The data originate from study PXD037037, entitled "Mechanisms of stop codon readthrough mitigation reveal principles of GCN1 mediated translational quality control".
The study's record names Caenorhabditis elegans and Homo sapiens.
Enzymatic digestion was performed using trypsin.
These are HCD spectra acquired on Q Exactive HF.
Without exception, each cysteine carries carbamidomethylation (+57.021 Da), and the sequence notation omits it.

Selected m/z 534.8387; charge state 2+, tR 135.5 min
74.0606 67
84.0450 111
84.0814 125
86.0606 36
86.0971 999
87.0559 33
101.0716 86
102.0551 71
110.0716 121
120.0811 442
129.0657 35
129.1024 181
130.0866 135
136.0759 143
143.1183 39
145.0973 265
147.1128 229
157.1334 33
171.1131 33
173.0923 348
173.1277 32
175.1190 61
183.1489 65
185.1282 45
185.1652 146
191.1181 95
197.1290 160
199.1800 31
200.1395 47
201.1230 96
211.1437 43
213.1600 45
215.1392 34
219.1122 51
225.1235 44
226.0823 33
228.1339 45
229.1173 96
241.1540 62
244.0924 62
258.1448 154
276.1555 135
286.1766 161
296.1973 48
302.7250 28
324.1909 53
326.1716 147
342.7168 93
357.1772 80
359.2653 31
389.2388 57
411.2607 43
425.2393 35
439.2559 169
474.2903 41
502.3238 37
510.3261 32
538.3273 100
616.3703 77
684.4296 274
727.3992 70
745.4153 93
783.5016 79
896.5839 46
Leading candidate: TAIVPLDLVK
How sure: almost certain
Chemical formula: C50H89N11O14; Calculated monoisotopic mass: 1067.6590 Da; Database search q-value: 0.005; Specificity: one end was not made by the enzyme
Peak labels: 74.0606 = a1 | 84.0814 = imm K-NH3 | 86.0971 = imm L/I | 129.1024 = y1-H2O | 130.0866 = y1-NH3 | 145.0973 = a2 | 147.1128 = y1 | 157.1334 = int AI-CO | 173.0923 = b2 | 183.1489 = int PL-CO | 185.1282 = int AI | 185.1652 = int IV-CO | 197.1290 = int VP | 201.1230 = int LD-CO | 211.1437 = int PL | 213.1600 = int IV | 229.1173 = int LD | 286.1766 = b3 | 326.1716 = int PLD | 342.7168 = y6(2+) | 359.2653 = y3 | 425.2393 = int VPLD | 439.2559 = int PLDL | 474.2903 = y4 | 538.3273 = int PLDLV | 684.4296 = y6 | 783.5016 = y7 | 896.5839 = y8